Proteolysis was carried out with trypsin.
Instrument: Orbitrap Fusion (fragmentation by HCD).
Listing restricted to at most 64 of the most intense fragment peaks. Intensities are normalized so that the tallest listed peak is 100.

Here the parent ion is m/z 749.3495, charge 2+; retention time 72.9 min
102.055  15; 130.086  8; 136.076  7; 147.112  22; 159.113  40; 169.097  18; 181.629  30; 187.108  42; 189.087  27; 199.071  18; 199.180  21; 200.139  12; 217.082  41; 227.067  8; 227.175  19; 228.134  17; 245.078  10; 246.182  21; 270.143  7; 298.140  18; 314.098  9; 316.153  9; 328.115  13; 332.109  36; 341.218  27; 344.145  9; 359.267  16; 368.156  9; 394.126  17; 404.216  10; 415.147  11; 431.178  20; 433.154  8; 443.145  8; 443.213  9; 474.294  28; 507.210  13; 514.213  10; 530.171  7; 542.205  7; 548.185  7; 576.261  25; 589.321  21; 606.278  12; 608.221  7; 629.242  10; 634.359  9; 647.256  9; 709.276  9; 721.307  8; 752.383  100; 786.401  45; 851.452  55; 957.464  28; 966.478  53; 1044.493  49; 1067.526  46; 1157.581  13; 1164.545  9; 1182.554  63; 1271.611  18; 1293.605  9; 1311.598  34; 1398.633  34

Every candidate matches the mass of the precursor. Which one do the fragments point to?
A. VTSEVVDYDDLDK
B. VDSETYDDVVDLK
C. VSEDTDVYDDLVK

Candidate C. Matched b and y ions: 2 for A, 6 for B and 16 for C.

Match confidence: confident
Matched peaks:
mz,ion
147.112,y1
246.182,y2
359.267,y3
474.294,y4
589.321,y5
752.383,y6
851.452,y7
966.478,y8
1067.526,y9
1182.554,y10
1311.598,y11
1398.633,y12
187.108,b2
316.153,b3
431.178,b4
647.256,b6
130.086,y1-NH3
1164.545,y10-H2O
169.097,b2-H2O
298.140,b3-H2O
514.213,b5-H2O
629.242,b6-H2O
159.113,a2
189.087,int SE-CO
199.071,int SE-H2O
217.082,int SE
227.067,int ED-H2O
245.078,int ED
314.098,int SED-H2O
332.109,int SED
344.145,int DDL
394.126,int YDD
433.154,int SEDT
443.213,int DDLV
507.210,int YDDL
102.055,immonium E
136.076,immonium Y
Probable second peptide in the scan: ILNLSGNPIGDEGAK, 2+, precursor 749.40. Ions: b2 227.175, b3 341.218, y4 404.216, y6 576.261, y8 786.401, y10 957.464, y11 1044.493, y12 1157.581